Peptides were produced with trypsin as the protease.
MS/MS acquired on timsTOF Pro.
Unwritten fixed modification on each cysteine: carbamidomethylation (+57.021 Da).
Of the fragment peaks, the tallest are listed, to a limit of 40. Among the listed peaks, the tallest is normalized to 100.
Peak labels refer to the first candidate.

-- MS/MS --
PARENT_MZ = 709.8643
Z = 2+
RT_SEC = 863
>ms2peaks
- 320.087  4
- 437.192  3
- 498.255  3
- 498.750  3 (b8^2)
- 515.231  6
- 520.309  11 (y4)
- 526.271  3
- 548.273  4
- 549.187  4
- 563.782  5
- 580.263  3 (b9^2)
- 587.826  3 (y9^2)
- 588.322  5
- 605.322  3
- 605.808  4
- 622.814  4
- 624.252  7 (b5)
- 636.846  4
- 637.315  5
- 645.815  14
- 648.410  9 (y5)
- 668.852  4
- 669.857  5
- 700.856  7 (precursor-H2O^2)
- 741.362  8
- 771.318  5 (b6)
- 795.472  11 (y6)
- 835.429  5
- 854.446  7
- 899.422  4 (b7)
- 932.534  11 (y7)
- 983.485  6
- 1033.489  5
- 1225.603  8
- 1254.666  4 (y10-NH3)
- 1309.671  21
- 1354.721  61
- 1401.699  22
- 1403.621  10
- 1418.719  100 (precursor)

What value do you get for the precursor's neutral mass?
Evaluating 2 × (m/z − 1.00728) gives 1417.714 Da.

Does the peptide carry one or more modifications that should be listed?
Yes. The peptide carries the following: oxidation on M1.

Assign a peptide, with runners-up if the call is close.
{"M[+15.9949]PNQHFKPYLK": 0.99}

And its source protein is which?
Ectonucleotide pyrophosphatase/phosphodiesterase family member 2 isoform X1 (enpp2l, A0A6P6LXC1, Carassius auratus), residues 433 to 443; number of other genes with the same peptide: 25.

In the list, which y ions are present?
y4, y5, y6, y7 and y9.